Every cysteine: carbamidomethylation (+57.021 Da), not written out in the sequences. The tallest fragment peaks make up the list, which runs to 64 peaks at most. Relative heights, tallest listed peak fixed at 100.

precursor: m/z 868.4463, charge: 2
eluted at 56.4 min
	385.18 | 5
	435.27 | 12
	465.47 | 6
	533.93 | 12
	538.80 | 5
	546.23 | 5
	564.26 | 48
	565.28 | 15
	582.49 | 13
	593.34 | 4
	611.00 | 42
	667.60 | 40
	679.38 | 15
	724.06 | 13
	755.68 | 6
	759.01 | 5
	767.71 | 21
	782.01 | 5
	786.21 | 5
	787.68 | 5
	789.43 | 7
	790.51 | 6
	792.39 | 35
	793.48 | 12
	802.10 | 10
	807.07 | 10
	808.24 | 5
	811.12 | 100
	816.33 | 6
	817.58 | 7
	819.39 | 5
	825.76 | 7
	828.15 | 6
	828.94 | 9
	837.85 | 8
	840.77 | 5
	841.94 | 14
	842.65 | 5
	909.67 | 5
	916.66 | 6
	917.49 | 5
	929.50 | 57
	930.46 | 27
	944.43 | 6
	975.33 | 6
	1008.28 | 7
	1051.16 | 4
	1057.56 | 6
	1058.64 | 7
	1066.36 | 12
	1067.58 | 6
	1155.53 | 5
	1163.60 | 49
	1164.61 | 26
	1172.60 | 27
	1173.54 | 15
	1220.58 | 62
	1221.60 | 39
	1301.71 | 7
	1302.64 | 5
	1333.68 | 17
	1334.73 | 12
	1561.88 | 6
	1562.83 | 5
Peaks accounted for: 435.27 y3 +FIR, 564.26 y4 +E, 679.38 y5 +D, 792.39 y6 +L, 929.50 y7 +H, 465.47 y7 2+, 1066.36 y8 +H, 533.93 y8 2+, 1163.60 y9 +P, 582.49 y9 2+, 1220.58 y10 +G, 611.00 y10 2+, 1333.68 y11 +L, 667.60 y11 2+, 724.06 y12 2+ +I, 767.71 y13 2+ +S, 811.12 y14 2+ +S, 944.43 b9, 1057.56 b10 +L, 1172.60 b11 +D, 1301.71 b12 +E, 1561.88 b14 +FI, 546.23 y4-H2O, 802.10 y14-H2O 2+, 385.18 b4-H2O, 789.43 b8-H2O, 1155.53 b11-NH3, 565.28 y4 M+1, 793.48 y6 M+1, 930.46 y7 M+1, 1164.61 y9 M+1, 1173.54 b11 M+1, 1221.60 y10 M+1, 1302.64 b12 M+1, 1334.73 y11 M+1, 1562.83 b14 M+1
Assignment: DSSILGPHHLDEFIR - near certain
Mods: none; Elemental formula: C77H118N22O24; Explained intensity: 82%; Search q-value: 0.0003; Measured neutral mass: 1734.878 Da; Stretches of unproven order: F13-I14

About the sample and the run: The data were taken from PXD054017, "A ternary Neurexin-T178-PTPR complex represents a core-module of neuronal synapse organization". The study's record names Mus musculus and Rattus norvegicus. Peptides were produced with trypsin as the protease. Fragmented using CID. Expect fragment mass errors of up to 0.5 m/z.